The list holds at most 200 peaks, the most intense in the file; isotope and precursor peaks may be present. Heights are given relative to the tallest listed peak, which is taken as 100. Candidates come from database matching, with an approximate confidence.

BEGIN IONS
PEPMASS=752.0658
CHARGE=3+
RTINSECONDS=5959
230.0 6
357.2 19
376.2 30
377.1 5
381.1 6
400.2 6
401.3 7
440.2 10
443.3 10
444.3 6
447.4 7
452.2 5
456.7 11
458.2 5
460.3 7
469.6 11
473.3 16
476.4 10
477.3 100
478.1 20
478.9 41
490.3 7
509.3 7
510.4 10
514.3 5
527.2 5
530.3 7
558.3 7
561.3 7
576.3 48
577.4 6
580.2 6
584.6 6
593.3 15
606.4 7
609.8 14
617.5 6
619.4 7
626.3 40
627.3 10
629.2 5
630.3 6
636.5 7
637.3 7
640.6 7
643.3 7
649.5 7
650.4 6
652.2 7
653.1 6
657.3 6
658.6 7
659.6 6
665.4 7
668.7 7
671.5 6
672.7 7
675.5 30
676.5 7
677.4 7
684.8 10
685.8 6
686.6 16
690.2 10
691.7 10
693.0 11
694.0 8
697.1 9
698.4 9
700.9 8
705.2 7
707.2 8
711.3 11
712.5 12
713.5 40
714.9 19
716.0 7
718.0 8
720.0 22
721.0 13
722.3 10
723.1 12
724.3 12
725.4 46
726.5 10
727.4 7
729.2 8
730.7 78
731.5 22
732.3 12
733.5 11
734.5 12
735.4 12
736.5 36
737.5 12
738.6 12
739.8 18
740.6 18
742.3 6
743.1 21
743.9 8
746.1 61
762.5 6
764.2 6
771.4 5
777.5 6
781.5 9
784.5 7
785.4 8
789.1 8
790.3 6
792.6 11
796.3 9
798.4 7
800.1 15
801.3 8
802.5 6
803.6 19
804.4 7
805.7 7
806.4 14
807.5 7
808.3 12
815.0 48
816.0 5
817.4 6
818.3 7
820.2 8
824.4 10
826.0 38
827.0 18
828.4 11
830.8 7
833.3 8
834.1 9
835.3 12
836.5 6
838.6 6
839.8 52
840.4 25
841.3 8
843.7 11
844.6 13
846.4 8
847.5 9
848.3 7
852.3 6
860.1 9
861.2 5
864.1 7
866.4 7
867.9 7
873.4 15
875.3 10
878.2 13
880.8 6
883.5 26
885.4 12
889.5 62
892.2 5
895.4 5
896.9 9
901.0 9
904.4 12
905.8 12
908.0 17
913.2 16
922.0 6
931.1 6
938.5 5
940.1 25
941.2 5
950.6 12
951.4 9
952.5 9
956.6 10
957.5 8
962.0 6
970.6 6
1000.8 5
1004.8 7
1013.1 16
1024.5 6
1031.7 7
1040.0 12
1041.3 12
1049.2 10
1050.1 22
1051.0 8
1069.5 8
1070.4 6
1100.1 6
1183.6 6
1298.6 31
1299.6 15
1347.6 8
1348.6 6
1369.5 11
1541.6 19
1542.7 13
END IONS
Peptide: (+229.16)-PIADSLGWNDAGDHVTK(+229.16)
Match confidence: 0.99
Monoisotopic mass: 2253.1795 Da | Precursor error: -1.8 ppm | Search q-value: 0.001 | Source protein: Glutamyl aminopeptidase (ENPEP, Q07075) | Location: 726-742 | Order not shown by the fragments: P1-I2, A3-D4, S5-L6, D13-H14
Explained peaks:
ion	m/z
y2	477.3
b15 2+	889.5
parent-H2O 3+	746.1
b14 2+	839.8
y3	576.3
y13 2+	815.0
y7 2+	478.9
b4	626.3
y4 or b5	713.5
b10	1298.6
y1	376.2
b7	883.5
b16 2+	940.1
y2 isotope	478.1
b13 or y12	1541.6
y11 2+	714.9
y15 2+	908.0
y10 2+	686.6
y9 2+	593.3
b10 isotope	1299.6
y6	885.4
y5	828.4
b11	1369.5
y7	956.6
b2	440.2
b4 isotope	627.3
b8	1069.5
y7 isotope	957.5
y3 isotope	577.4
b8 isotope	1070.4
b9	1183.6
y1 isotope	377.1

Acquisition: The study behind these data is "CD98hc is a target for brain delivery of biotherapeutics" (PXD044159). Species of origin: Homo sapiens. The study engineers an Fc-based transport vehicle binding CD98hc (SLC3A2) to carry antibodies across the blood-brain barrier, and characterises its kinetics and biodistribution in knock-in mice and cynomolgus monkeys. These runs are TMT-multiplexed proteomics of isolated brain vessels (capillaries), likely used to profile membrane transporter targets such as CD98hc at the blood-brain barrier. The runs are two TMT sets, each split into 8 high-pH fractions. Digestion protease: trypsin. MS/MS on Orbitrap Fusion, fragmentation by CID. Low-resolution MS/MS; allow 0.5 m/z on fragment masses.